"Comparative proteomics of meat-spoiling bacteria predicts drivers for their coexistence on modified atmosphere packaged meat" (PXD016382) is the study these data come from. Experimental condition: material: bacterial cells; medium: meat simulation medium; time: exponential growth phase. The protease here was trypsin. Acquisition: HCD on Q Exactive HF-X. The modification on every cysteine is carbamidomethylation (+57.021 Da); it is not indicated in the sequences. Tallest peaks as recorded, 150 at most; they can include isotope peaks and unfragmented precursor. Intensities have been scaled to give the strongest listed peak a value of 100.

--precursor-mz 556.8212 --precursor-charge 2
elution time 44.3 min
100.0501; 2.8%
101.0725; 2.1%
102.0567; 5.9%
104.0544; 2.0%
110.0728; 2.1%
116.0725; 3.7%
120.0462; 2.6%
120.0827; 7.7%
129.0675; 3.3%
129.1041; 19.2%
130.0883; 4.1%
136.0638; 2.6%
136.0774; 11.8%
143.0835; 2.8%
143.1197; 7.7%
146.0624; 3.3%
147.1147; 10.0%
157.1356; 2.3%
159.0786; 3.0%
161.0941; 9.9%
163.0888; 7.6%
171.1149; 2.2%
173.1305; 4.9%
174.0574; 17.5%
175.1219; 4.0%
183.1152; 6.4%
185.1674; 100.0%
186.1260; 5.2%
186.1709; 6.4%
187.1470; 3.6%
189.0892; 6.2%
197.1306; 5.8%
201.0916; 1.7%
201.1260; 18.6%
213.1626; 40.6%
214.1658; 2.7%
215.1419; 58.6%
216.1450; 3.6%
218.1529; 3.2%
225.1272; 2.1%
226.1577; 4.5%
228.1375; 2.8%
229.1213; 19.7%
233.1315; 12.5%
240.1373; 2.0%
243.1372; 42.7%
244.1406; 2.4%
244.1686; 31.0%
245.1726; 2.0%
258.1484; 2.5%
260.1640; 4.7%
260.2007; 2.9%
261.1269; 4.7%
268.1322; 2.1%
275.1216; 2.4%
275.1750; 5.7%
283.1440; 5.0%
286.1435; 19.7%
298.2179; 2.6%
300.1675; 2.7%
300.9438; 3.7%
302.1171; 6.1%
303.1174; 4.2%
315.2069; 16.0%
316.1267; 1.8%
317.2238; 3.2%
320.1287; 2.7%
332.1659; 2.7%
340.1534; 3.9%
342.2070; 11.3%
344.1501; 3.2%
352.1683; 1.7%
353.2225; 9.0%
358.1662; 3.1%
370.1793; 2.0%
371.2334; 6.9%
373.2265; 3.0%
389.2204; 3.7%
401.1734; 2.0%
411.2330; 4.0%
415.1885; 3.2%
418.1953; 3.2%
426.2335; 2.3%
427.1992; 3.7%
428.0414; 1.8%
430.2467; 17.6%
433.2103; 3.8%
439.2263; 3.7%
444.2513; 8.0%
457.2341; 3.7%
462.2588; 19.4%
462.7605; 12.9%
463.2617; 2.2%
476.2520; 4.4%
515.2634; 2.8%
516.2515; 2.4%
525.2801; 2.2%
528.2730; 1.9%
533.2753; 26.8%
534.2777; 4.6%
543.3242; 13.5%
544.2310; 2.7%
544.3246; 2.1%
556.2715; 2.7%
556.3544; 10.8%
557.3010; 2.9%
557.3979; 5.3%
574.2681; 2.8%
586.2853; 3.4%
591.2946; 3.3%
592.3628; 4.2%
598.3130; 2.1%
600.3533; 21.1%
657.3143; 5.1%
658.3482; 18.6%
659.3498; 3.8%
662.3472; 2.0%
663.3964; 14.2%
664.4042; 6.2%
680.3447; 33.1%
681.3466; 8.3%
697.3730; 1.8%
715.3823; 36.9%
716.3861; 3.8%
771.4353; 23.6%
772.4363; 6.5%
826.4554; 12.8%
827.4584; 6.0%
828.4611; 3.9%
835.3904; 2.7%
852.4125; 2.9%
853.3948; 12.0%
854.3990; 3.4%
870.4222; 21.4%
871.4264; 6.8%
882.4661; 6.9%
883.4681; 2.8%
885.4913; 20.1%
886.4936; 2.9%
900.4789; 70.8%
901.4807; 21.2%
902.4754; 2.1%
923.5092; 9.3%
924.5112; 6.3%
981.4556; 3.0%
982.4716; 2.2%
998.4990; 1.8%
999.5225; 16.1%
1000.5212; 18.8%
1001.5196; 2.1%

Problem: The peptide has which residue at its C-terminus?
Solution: Lysine, written K.

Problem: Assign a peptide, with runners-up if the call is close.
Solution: IVEIDVEAPK (confident, 99%)

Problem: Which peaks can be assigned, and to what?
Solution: y1 +K 147.1147; y2 +P 244.1686; y3 +A 315.2069; y4 +E 444.2513; y5 +V 543.3242; y6 +D 658.3482; y7 +I 771.4353; y8 +E 900.4789; b2 +IV 213.1626; b3 +E 342.2070; y1-H2O 129.1041; y1-NH3 130.0883; y2-H2O 226.1577; y8-H2O 882.4661; a2 185.1674; internal EID-H2O 340.1534; internal DVE 344.1501; internal EID 358.1662; internal DVEA 415.1885; internal VEID 457.2341; imm E 102.0567; a2 M+1 186.1709; b2 M+1 214.1658; y2 M+1 245.1726; y5 M+1 544.3246; y6 M+1 659.3498; y7 M+1 772.4363; y8-H2O M+1 883.4681; y8 M+1 901.4807
Further peaks fit a co-eluting peptide: LDGIDGLGPTR [z=2] - y1 175.1219; b2 229.1213; b3 286.1435; y3 373.2265; y4 430.2467; y6 600.3533; y7 715.3823; y9 885.4913; y10 1000.5212